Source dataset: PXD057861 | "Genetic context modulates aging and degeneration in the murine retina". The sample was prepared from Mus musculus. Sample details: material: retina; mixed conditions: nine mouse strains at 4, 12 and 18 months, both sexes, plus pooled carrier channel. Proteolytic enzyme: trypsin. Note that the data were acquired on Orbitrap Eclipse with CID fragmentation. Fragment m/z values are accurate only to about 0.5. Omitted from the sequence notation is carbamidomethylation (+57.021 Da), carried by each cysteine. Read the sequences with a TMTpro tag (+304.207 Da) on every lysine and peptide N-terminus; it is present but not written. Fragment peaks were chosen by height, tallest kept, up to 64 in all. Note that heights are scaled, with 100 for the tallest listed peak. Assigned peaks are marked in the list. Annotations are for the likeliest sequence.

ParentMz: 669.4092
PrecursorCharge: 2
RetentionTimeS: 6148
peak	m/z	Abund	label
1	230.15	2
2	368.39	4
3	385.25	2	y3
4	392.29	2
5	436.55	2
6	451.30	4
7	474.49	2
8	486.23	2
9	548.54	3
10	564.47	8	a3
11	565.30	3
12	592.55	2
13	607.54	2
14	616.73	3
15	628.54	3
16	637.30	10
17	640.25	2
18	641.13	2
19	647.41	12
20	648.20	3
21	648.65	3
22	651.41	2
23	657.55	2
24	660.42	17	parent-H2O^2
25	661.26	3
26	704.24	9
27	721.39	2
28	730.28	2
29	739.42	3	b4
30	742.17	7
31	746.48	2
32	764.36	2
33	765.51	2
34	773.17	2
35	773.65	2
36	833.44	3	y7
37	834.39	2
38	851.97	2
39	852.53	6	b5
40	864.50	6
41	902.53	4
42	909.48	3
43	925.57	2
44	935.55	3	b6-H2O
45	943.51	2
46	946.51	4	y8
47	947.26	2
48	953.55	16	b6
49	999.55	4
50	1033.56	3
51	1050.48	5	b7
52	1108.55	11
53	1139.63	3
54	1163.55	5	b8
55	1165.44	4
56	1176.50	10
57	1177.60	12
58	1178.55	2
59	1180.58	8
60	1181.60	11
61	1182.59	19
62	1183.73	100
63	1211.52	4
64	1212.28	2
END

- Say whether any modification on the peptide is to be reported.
  No modifications to list.

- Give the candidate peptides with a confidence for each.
  1) SLSFLTPLR (confidence 99%)

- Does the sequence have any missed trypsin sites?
  The peptide contains none.

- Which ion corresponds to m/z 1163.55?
  The annotation at m/z 1163.55 is b8, which stands for the first 8 residues (SLSFLTPL), charge 1+.

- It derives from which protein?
  Endophilin-B2 (Sh3glb2, Q8R3V5), residues 137 to 145.